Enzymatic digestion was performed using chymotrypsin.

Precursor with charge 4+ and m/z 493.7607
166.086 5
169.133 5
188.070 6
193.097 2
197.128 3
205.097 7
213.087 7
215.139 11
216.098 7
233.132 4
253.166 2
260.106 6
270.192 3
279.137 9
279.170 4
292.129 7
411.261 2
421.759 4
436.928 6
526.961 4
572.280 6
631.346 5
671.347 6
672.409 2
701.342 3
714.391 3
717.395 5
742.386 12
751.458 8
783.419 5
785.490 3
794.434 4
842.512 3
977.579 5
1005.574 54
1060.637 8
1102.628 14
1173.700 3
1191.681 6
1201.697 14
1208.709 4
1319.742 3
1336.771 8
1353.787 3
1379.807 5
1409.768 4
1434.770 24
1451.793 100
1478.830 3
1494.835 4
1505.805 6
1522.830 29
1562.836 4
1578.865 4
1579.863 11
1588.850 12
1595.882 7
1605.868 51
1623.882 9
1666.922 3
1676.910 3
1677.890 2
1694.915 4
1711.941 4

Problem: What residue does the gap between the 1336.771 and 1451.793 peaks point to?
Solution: Between the peaks lies a gap of 115.022, matching aspartate (D), for which the residue mass is 115.027.

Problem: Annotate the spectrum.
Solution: {"b2 +LR": 270.192, "b6": 751.458, "b10": 1208.709, "b11 +Q": 1336.771, "b12 +D": 1451.793, "b13 +A": 1522.830, "b14 +T": 1623.882, "b15 +A": 1694.915, "y2-H2O": 260.106, "b2-NH3": 253.166, "b9-NH3": 1060.637, "b10-NH3": 1191.681, "b11-NH3": 1319.742, "b12-NH3": 1434.770, "b12-H2O(2+)": 717.395, "b13-NH3": 1505.805, "b14-H2O": 1605.868, "b15-H2O": 1676.910, "b15-NH3": 1677.890, "a13": 1494.835, "a14": 1595.882, "a15": 1666.922, "int(PD)": 213.087}

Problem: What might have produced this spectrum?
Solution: LRLRPDRVAMQDATAQM (confidence 0.99)

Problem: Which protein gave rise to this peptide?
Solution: Probable aconitate hydratase, mitochondrial (aco-2, P34455), residues 86 to 102.

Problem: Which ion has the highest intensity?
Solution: The ion observed at m/z 1451.793 is b12. It represents the first 12 residues (LRLRPDRVAMQD), charge 1+.

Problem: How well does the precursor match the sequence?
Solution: The m/z calculates to 493.7608, so the error is -0.3 ppm.

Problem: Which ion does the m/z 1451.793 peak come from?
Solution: m/z 1451.793 corresponds to b12, i.e. the first 12 residues (LRLRPDRVAMQD), charge 1+.